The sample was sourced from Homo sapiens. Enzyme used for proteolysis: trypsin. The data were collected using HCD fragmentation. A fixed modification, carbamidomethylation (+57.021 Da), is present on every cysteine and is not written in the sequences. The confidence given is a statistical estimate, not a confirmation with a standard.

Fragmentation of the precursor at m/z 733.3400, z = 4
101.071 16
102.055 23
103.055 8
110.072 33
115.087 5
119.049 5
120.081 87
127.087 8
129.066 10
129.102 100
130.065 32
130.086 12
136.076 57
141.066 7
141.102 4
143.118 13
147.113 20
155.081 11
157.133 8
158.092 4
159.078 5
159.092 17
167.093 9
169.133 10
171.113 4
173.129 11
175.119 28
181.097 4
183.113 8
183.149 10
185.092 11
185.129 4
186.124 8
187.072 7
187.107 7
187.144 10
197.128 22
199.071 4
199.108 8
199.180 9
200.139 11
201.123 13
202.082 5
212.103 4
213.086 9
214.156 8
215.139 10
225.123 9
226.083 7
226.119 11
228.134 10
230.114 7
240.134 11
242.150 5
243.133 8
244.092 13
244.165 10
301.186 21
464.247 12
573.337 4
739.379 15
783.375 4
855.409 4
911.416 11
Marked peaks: y1+ at 147.113, y2+ at 244.165, y3+ at 301.186, y4+ at 464.247, y7+ at 739.379, y9+ at 911.416, b2+ at 242.150, y1-H2O+ at 129.102, y1-NH3+ at 130.086, b2-NH3+ at 225.123, a1+ at 101.071, a2+ at 214.156, int(DGA) at 244.092, imm. E at 102.055, imm. F at 120.081, imm. Y at 136.076, imm. W at 159.092
Proposed peptides: {"QLEN(deam)SLNEFGEKWELNSGDGAFYGPK": 0.30, "QLENSLN(deam)EFGEKWELNSGDGAFYGPK": 0.25, "QLENSLNEFGEKWELN(deam)SGDGAFYGPK": 0.20, "Q(deam)LENSLNEFGEKWELNSGDGAFYGPK": 0.10}
Neutral mass: 2929.331 Da